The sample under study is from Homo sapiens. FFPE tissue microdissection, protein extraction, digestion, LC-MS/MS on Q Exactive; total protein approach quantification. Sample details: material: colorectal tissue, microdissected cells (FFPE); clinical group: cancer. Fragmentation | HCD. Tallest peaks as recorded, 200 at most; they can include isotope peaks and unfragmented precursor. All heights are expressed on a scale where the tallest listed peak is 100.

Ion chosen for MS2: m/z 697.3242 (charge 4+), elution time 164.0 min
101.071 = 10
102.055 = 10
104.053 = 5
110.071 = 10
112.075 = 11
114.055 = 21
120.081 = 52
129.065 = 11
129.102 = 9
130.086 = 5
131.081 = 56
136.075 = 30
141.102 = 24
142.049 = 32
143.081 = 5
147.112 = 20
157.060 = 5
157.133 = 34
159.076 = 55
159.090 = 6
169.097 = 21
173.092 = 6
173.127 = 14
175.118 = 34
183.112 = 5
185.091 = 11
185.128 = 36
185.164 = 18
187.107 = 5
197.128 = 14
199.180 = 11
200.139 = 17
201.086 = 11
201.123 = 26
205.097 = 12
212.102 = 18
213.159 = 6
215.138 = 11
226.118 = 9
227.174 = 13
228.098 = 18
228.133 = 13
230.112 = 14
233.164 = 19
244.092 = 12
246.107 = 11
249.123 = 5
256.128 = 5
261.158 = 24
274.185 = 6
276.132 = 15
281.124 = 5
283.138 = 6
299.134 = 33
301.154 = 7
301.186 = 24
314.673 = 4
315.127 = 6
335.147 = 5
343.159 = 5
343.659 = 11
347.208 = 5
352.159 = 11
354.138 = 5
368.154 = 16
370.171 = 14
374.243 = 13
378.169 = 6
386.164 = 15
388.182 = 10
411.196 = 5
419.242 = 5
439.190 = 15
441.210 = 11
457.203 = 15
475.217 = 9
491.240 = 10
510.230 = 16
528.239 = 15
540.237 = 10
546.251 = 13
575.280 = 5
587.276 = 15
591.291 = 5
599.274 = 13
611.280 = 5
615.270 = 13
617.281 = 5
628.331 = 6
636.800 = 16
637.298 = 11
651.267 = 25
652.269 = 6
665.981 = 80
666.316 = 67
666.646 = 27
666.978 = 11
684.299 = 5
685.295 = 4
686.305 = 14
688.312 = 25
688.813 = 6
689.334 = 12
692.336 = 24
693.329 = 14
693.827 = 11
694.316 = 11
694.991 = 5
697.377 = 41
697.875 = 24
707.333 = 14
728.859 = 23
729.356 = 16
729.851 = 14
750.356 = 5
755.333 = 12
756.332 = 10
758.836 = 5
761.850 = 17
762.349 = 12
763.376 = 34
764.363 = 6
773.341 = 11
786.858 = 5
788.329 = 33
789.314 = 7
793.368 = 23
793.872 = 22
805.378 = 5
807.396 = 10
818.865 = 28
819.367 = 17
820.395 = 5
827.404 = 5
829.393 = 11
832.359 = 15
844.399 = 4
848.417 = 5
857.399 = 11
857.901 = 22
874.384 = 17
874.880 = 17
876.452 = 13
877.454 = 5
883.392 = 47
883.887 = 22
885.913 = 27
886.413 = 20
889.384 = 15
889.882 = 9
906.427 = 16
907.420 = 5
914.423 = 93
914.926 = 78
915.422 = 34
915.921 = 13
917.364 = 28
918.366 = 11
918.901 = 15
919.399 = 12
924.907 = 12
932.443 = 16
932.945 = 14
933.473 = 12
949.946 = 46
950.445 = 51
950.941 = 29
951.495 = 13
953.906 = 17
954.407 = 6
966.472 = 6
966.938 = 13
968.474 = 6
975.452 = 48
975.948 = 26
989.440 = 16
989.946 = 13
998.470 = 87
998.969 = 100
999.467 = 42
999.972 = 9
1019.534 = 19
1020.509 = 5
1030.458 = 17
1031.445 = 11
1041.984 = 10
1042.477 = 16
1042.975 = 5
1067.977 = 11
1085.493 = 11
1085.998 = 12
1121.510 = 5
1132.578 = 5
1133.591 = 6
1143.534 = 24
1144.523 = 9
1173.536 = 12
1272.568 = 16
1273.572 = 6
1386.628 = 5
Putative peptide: SASASAAASSPAGGGAEALELLEHC[Carbamidomethyl]GVC[Carbamidomethyl]R
Certainty: 0.99
Could also be: -
Modified residues: carbamidomethylation on C25 and carbamidomethylation on C28
Molecular formula: C112H184N36O43S2
Precursor mass error: -3.0 ppm
Protein: Transcription intermediary factor 1-beta (TRIM28, Q13263)
Residues: 41-69
Taxon: Homo sapiens
Residues whose order the peaks leave open: S1-A2, A4-A6, G15-A16, G26-V27
Fragment annotation:
| m/z | ion |
|---|---|
| 175.118 | y1 |
| 335.147 | y2 |
| 491.240 | y4 |
| 651.267 | y5 |
| 788.329 | y6 |
| 917.364 | y7 |
| 1030.458 | y8 |
| 1143.534 | y9 |
| 1272.568 | y10 |
| 636.800 | y10(2+) |
| 693.329 | y11(2+) |
| 728.859 | y12(2+) |
| 793.368 | y13(2+) |
| 857.399 | y15(2+) |
| 885.913 | y16(2+) |
| 914.423 | y17(2+) |
| 949.946 | y18(2+) |
| 998.470 | y19(2+) |
| 665.981 | y19(3+) |
| 1041.984 | y20(2+) |
| 694.991 | y20(3+) |
| 1085.493 | y21(2+) |
| 159.076 | b2 |
| 246.107 | b3 |
| 475.217 | b6 |
| 546.251 | b7 |
| 617.281 | b8 |
| 228.098 | b3-18 |
| 299.134 | b4-18 |
| 386.164 | b5-18 |
| 457.203 | b6-18 |
| 528.239 | b7-18 |
| 599.274 | b8-18 |
| 686.305 | b9-18 |
| 773.341 | b10-18 |
| 131.081 | a2 |
| 101.071 | int. AG-28 |
| 129.065 | int. AG |
| 141.102 | int. PA-28 |
| 143.081 | int. AA |
| 157.133 | int. AL-28 |
| 169.097 | int. PA |
| 173.092 | int. AE-28 |
| 185.091 | int. SP |
| 185.128 | int. AL |
| 199.180 | int. LL-28 |
| 201.086 | int. AE |
| 212.102 | int. ASA-18 |
| 226.118 | int. PAG |
| 227.174 | int. LL |
| 230.112 | int. ASA |
| 256.128 | int. SPA |
| 283.138 | int. PAGG |
| 315.127 | int. GGAE |
| 343.159 | int. ASSP |
| 411.196 | int. PAGGGA |
| 102.055 | imm E |
| 110.071 | imm H |
| 637.298 | y10(2+) iso1 |
| 652.269 | y5 iso1 |
| 666.316 | y19(3+) iso1 |
| 666.646 | y19(3+) iso2 |
| 666.978 | y19(3+) iso3 |
| 693.827 | y11(2+) iso1 |
| 729.356 | y12(2+) iso1 |
| 793.872 | y13(2+) iso1 |
| 886.413 | y16(2+) iso1 |
| 914.926 | y17(2+) iso1 |
| 915.422 | y17(2+) iso2 |
| 915.921 | y17(2+) iso3 |
| 918.366 | y7 iso1 |
| 950.445 | y18(2+) iso1 |
| 950.941 | y18(2+) iso2 |
| 998.969 | y19(2+) iso1 |
| 999.467 | y19(2+) iso2 |
| 999.972 | y19(2+) iso3 |
| 1042.477 | y20(2+) iso1 |
| 1042.975 | y20(2+) iso2 |
| 1085.998 | y21(2+) iso1 |
| 1273.572 | y10 iso1 |